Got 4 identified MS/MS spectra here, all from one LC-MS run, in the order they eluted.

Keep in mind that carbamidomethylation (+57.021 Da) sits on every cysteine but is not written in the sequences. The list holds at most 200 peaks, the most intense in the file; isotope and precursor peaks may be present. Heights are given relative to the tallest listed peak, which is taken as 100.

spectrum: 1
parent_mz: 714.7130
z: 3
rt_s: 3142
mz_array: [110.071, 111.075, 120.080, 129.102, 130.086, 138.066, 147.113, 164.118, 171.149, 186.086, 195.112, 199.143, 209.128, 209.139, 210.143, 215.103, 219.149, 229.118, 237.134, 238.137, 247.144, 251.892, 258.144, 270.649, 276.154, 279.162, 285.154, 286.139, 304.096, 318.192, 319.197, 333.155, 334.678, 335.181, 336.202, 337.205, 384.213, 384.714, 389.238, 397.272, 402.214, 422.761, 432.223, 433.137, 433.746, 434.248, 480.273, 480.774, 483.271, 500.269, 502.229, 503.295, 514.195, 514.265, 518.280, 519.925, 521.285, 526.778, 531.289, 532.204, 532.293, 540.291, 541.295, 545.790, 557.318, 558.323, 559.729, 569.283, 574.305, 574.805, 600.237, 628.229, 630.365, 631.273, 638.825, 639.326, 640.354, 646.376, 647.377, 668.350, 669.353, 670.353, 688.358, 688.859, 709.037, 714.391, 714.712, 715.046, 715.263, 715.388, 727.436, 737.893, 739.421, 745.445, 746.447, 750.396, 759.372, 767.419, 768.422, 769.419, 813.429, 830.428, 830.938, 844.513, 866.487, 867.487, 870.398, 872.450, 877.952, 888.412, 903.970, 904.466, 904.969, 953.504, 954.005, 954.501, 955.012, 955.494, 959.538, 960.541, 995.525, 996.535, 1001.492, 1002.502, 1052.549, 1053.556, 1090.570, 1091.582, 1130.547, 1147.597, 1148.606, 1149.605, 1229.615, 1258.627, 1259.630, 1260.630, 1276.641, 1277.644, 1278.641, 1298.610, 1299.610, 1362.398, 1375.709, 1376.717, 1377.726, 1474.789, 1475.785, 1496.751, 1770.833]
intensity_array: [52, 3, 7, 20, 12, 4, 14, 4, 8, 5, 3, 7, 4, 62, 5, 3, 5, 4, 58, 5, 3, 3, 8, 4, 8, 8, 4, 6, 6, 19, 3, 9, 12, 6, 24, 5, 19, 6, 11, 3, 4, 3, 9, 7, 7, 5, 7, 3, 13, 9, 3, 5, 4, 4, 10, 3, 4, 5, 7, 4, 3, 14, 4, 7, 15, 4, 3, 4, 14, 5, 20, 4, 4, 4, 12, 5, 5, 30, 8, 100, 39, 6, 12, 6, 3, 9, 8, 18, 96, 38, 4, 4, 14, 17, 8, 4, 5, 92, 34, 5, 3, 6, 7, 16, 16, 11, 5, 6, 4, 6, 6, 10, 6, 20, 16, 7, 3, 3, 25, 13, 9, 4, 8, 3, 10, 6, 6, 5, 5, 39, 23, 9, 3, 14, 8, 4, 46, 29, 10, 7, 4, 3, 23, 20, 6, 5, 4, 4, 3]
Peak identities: 147.11: y1 +K, 276.15: y2 +E, 389.24: y3 +I, 518.28: y4 +E, 646.38: y5 +K, 745.45: y6 +V, 844.51: y7 +V, 422.76: y7++, 959.54: y8 +D, 480.27: y8++, 1090.57: y9 +M, 545.79: y9++, 1147.60: y10 +G, 574.31: y10++, 1276.64: y11 +E, 638.83: y11++, 1375.71: y12 +V, 688.36: y12++, 1474.79: y13 +V, 737.89: y13++, 830.43: y15++ +GQ, 903.97: y16++ +F, 953.50: y17++ +V, 237.13: b2 +HV, 336.20: b3 +V, 483.27: b4 +F, 540.29: b5 +G, 270.65: b5++, 668.35: b6 +Q, 334.68: b6++, 767.42: b7 +V, 384.21: b7++, 866.49: b8 +V, 433.75: b8++, 995.53: b9 +E, 1052.55: b10 +G, 526.78: b10++, 1298.61: b12 +MD, 1496.75: b14 +VV, 129.10: y1-H2O, 130.09: y1-NH3, 258.14: y2-H2O, 500.27: y4-H2O, 727.44: y6-H2O, 1258.63: y11-H2O, 318.19: b3-H2O, 750.40: b7-NH3, 209.14: a2, 640.35: a6, 739.42: a7, 709.04: prec-NH3+++, 714.71: prec+++, 171.15: int(VV-CO), 186.09: int(GQ), 199.14: int(VV), 215.10: int(DV), 219.15: int(VF-CO), 229.12: int(VE), 247.14: int(VF), 285.15: int(GQV), 286.14: int(VEG), 304.10: int(GMD), 333.16: int(FGQ), 432.22: int(VFGQ), 433.14: int(EGMD), 110.07: Imm-H, 120.08: Imm-F, 111.08: Imm-H iso1, 210.14: a2 iso1, 238.14: b2 iso1, 319.20: b3-H2O iso1, 335.18: b6++ iso1, 337.21: b3 iso1, 384.71: b7++ iso1, 434.25: b8++ iso1, 480.77: y8++ iso1, 541.30: b5 iso1, 574.81: y10++ iso1, 639.33: y11++ iso1, 647.38: y5 iso1, 669.35: b6 iso1, 670.35: b6 iso2, 688.86: y12++ iso1, 715.05: prec+++ iso1, 746.45: y6 iso1, 768.42: b7 iso1, 769.42: b7 iso2, 867.49: b8 iso1, 904.47: y16++ iso1, 904.97: y16++ iso2, 954.01: y17++ iso1, 954.50: y17++ iso2, 960.54: y8 iso1, 996.54: b9 iso1, 1053.56: b10 iso1, 1091.58: y9 iso1, 1148.61: y10 iso1, 1149.61: y10 iso2, 1259.63: y11-H2O iso1, 1260.63: y11-H2O iso2, 1277.64: y11 iso1, 1278.64: y11 iso2, 1299.61: b12 iso1, 1376.72: y12 iso1, 1377.73: y12 iso2, 1475.79: y13 iso1
Rank 1: HVVFGQVVEGMDVVKEIEK (confidence 0.99)
Theoretical neutral mass: 2141.1191 Da; Bond coverage: 17 of 18; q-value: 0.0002; Residues whose order the peaks leave open: H1-V2

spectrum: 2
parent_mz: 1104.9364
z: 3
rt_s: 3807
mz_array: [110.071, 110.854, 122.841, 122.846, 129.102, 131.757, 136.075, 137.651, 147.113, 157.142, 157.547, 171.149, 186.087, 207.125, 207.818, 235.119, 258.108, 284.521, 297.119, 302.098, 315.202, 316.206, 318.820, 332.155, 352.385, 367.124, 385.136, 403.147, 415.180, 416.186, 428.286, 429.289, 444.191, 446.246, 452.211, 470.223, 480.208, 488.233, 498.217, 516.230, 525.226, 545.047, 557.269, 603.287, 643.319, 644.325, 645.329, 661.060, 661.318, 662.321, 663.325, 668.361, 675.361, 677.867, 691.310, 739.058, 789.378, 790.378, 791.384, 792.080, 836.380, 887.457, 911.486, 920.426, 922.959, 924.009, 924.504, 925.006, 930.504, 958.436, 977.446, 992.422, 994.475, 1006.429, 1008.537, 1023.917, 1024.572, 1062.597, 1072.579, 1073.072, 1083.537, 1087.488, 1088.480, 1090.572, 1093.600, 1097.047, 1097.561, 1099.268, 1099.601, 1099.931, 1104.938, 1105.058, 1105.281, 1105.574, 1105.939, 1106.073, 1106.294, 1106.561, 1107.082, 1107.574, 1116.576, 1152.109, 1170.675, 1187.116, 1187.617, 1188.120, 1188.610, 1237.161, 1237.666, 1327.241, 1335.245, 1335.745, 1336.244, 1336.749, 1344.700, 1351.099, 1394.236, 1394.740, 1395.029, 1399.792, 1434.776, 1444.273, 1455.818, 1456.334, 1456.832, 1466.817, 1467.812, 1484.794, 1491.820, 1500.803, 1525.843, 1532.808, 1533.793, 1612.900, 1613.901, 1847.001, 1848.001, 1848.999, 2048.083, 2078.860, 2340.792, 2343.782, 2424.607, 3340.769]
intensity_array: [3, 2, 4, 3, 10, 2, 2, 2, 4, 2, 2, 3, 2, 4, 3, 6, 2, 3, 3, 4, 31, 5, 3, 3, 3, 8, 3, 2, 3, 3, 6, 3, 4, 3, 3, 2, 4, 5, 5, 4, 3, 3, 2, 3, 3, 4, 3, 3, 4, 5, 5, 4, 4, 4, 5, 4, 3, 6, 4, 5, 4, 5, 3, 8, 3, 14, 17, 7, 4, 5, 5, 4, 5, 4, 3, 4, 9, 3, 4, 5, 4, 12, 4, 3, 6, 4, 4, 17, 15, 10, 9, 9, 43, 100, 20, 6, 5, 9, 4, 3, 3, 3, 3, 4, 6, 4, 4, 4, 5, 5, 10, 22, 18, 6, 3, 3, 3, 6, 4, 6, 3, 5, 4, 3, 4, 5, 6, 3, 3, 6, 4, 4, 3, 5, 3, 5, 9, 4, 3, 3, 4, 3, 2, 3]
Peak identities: 147.11: y1 +K, 315.20: y3 +PA, 428.29: y4 +L, 1525.84: y16, 1612.90: y17 +S, 1847.00: y19 +PH, 924.01: y19++, 1335.25: y27++, 302.10: b3 +EDG, 403.15: b4 +T, 516.23: b5 +L, 644.33: b6 +K, 911.49: b9 +PVA, 1024.57: b10 +I, 1466.82: b14, 1187.12: b24++, 129.10: y1-H2O, 385.14: b4-H2O, 498.22: b5-H2O, 668.36: b13-H2O++, 488.23: a5, 1099.27: prec-NH3+++, 1104.94: prec+++, 110.07: Imm-H, 316.21: y3 iso1, 429.29: y4 iso1, 645.33: b6 iso1, 924.50: y19++ iso1, 925.01: y19++ iso2, 1099.60: prec-NH3+++ iso1, 1099.93: prec-NH3+++ iso2, 1187.62: b24++ iso1, 1188.12: b24++ iso2, 1335.75: y27++ iso1, 1336.24: y27++ iso2, 1336.75: y27++ iso3, 1467.81: b14 iso1, 1613.90: y17 iso1, 1848.00: y19 iso1, 1849.00: y19 iso2
Rank 1: EDGTLKPVAIELSLPHSAGDLSAAVSQVVLPAK (confidence 0.90)
Theoretical neutral mass: 3311.7977 Da; Bond coverage: 13 of 32; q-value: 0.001; Residues whose order the peaks leave open: E1-G3, P7-A9, E11-L14, P15-H16, A18-A24, V25-V29, P31-A32

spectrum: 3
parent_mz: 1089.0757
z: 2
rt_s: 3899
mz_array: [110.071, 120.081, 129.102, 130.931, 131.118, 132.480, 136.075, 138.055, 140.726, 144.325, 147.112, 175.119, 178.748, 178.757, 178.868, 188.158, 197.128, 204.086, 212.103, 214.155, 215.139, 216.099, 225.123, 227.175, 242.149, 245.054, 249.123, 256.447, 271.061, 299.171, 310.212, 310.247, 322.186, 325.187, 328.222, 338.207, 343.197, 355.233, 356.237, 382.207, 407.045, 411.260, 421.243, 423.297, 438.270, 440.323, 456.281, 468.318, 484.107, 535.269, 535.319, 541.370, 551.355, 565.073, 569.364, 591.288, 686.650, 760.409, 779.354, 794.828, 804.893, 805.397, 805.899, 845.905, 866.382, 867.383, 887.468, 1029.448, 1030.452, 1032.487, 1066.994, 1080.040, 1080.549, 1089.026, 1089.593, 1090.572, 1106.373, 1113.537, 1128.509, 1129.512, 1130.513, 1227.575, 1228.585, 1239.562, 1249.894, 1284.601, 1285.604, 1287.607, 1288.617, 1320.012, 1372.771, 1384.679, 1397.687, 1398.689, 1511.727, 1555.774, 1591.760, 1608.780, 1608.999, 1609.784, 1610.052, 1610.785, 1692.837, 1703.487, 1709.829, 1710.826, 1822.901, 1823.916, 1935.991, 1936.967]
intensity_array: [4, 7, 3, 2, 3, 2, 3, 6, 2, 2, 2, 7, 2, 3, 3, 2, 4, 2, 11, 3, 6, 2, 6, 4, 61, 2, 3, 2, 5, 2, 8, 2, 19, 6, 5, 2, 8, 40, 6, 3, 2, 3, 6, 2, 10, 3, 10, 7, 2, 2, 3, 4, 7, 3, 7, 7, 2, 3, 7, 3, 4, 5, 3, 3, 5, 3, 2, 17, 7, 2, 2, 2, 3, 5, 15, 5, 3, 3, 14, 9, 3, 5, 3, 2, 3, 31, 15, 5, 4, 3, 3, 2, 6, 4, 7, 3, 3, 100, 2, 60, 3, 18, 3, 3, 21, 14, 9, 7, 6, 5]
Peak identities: 175.12: y1 +R, 322.19: y2 +F, 591.29: y5 +GPD, 779.35: y7 +GM, 866.38: y8 +S, 1029.45: y9 +Y, 1128.51: y10 +V, 1227.58: y11 +V, 1284.60: y12 +G, 1397.69: y13 +I, 1511.73: y14 +N, 1608.78: y15 +P, 804.89: y15++, 1709.83: y16 +T, 1822.90: y17 +L, 1935.99: y18 +L, 242.15: b2 +IQ, 355.23: b3 +L, 468.32: b4 +L, 569.36: b5 +T, 1591.76: y15-NH3, 225.12: b2-NH3, 338.21: b3-NH3, 551.36: b5-H2O, 214.16: a2, 440.32: a4, 541.37: a5, 197.13: int(LT-H2O), 212.10: int(PN), 215.14: int(LT), 227.18: int(LL), 310.21: int(LLT-H2O), 325.19: int(PNI), 328.22: int(LLT), 382.21: int(PNIG), 456.28: int(QLLT), 120.08: Imm-F, 136.08: Imm-Y, 356.24: b3 iso1, 805.40: y15++ iso1, 805.90: y15++ iso2, 867.38: y8 iso1, 1030.45: y9 iso1, 1129.51: y10 iso1, 1130.51: y10 iso2, 1228.59: y11 iso1, 1285.60: y12 iso1, 1398.69: y13 iso1, 1609.78: y15 iso1, 1610.79: y15 iso2, 1710.83: y16 iso1, 1823.92: y17 iso1
Rank 1: IQLLTPNIGVVYSGMGPDFR (confidence 0.99)
Theoretical neutral mass: 2176.1351 Da; Bond coverage: 15 of 19; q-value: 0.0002; Residues whose order the peaks leave open: I1-Q2, G14-M15, G16-D18

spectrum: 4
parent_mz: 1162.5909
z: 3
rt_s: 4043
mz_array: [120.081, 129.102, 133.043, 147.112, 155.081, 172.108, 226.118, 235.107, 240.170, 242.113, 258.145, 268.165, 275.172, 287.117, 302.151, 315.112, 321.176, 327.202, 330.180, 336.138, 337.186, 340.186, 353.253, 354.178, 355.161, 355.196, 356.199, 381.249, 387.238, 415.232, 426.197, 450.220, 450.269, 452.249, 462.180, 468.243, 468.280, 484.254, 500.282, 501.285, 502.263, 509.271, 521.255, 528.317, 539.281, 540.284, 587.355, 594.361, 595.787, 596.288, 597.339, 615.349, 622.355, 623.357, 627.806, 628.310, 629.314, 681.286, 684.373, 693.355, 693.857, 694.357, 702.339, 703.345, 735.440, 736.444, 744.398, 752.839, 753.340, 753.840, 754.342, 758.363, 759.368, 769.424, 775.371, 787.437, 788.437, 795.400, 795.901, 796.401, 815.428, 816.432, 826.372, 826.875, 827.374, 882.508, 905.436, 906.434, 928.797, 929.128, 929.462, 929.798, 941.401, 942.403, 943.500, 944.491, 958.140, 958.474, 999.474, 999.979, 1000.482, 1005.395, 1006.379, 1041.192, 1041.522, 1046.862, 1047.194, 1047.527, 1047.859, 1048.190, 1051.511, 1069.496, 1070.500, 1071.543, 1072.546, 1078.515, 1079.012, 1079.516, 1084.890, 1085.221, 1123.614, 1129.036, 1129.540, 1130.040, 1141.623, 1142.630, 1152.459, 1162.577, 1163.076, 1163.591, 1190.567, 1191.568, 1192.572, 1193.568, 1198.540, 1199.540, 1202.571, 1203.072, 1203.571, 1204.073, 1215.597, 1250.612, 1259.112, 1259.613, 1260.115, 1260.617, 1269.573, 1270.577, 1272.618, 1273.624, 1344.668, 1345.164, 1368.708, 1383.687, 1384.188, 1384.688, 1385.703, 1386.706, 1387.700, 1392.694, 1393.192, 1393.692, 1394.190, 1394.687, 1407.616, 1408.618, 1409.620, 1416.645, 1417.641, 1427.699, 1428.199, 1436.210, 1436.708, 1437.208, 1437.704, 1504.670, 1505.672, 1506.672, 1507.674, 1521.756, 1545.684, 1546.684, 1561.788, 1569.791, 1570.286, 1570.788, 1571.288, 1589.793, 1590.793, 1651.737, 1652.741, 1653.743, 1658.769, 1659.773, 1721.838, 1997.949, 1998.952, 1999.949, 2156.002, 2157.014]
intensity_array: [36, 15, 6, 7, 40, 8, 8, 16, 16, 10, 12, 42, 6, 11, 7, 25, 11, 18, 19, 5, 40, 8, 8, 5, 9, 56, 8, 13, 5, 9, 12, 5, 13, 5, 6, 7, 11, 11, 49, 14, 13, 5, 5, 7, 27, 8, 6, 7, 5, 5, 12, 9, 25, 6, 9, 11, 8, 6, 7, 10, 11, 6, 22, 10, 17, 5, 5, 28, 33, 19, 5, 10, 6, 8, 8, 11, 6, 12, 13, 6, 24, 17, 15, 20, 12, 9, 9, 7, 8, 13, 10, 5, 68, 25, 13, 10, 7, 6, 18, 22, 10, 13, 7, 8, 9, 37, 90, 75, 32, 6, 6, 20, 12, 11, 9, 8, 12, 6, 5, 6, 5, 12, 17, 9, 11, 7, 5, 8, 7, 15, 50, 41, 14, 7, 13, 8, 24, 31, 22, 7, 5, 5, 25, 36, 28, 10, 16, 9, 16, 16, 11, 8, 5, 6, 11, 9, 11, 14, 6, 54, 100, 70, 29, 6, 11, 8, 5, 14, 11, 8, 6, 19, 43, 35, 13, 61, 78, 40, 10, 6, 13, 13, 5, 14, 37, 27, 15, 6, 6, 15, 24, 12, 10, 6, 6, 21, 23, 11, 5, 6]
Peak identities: 147.11: y1 +K, 321.18: y3 +SS, 450.22: y4 +E, 521.26: y5 +A, 681.29: y6 +C, 941.40: y8 +PY, 1069.50: y9 +K, 1198.54: y10 +E, 1269.57: y11 +A, 1416.65: y12 +F, 1545.68: y13 +E, 1658.77: y14 +I, 1997.95: y17 +PLE, 999.47: y17++, 2156.00: y19 +GT, 1078.52: y19++, 1129.04: y20++ +T, 1202.57: y21++ +F, 1259.11: y22++ +I, 1392.69: y25++ +PGI, 1436.21: y26++ +S, 1569.79: y29++ +PGI, 1046.86: y29+++, 235.11: b2 +FS, 502.26: b5 +IPG, 615.35: b6 +I, 129.10: y1-H2O, 1383.69: y25-H2O++, 1384.19: y25-NH3++, 1427.70: y26-NH3++, 330.18: b3-H2O, 484.25: b5-H2O, 597.34: b6-H2O, 684.37: b7-H2O, 587.36: a6, 242.11: int(SPG), 258.15: int(GIS), 268.17: int(IPG), 337.19: int(EKP-H2O), 340.19: int(PLE), 355.20: int(EKP), 381.25: int(IPGI), 452.25: int(PGISP), 509.27: int(PGISPG), 528.32: int(PGIIF), 120.08: Imm-F, 133.04: Imm-C(cam), 356.20: int(EKP) iso1, 942.40: y8 iso1, 999.98: y17++ iso1, 1000.48: y17++ iso2, 1047.19: y29+++ iso1, 1047.53: y29+++ iso2, 1047.86: y29+++ iso3, 1070.50: y9 iso1, 1079.01: y19++ iso1, 1079.52: y19++ iso2, 1129.54: y20++ iso1, 1130.04: y20++ iso2, 1199.54: y10 iso1, 1203.07: y21++ iso1, 1203.57: y21++ iso2, 1204.07: y21++ iso3, 1259.61: y22++ iso1, 1260.12: y22++ iso2, 1260.62: y22++ iso3, 1270.58: y11 iso1, 1384.69: y25-NH3++ iso1, 1393.19: y25++ iso1, 1393.69: y25++ iso2, 1394.19: y25++ iso3, 1417.64: y12 iso1, 1428.20: y26-NH3++ iso1, 1436.71: y26++ iso1, 1437.21: y26++ iso2, 1437.70: y26++ iso3, 1546.68: y13 iso1, 1570.29: y29++ iso1, 1570.79: y29++ iso2, 1571.29: y29++ iso3, 1659.77: y14 iso1, 1998.95: y17 iso1, 1999.95: y17 iso2, 2157.01: y19 iso1
Rank 1: FSIPGISPGIIFTGTPLEIEFAEKPYCAESSK (confidence 0.99)
Theoretical neutral mass: 3484.7476 Da; Bond coverage: 22 of 31; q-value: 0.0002; Residues whose order the peaks leave open: F1-S2, P4-G5, P8-I10, G14-T15, P16-E18, P25-Y26

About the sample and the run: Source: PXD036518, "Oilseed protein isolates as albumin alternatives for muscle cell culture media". The study tests bulk oilseed protein isolates from rapeseed, cottonseed and soybean as cheap replacements for recombinant albumin in serum-free media for bovine muscle stem cells. The isolates were characterized by shotgun proteomics to relate their protein composition to their function in culture. Experimental condition: organism: Glycine max; material: soybean protein isolate; extract: alkaline extraction, acid precipitation, soluble at pH 7.2, ultrafiltration 3 kDa. Digest: trypsin. Acquired on Orbitrap Exploris 480 with HCD.